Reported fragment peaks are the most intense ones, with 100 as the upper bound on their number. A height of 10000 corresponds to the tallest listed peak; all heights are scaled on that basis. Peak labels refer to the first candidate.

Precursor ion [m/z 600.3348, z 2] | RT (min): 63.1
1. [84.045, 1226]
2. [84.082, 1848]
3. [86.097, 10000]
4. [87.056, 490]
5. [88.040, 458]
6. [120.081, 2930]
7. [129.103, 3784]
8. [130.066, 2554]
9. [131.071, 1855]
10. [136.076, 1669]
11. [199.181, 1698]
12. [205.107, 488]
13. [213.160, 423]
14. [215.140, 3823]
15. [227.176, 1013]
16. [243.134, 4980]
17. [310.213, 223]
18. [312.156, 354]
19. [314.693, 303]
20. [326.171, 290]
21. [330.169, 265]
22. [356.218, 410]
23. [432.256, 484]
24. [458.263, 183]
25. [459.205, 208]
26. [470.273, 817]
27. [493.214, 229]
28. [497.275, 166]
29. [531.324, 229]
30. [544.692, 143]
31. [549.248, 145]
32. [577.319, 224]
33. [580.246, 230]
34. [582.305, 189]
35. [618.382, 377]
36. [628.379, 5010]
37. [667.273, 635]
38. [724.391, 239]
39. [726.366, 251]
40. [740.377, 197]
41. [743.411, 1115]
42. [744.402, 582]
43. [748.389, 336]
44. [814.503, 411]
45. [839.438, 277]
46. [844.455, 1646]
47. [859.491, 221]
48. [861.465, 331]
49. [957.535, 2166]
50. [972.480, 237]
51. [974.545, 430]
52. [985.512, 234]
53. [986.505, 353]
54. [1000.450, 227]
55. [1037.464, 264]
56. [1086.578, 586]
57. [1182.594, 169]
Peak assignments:
y4	432.26
y5	531.32
y6	628.38
y6^2	314.69
y7	743.41
y8	844.46
y9	957.54
y10	1086.58
b2	243.13
b3	356.22
a2	215.14
int DPV	312.16
int ELTD	459.21
Imm-E-H2O	84.05
Imm-L/I	86.10
Imm-D	88.04
Sequence: IELTDPVSLGR (secure, 99%)
Modifications: none
Molecular formula: C52H90N14O18
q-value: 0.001
Observed mass: 1198.655 Da

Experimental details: Sampled organism(s): Plasmodium falciparum 3D7. The sample: strain: 3D7. The protease here was trypsin. Spectra were recorded on Q Exactive HF-X using HCD fragmentation.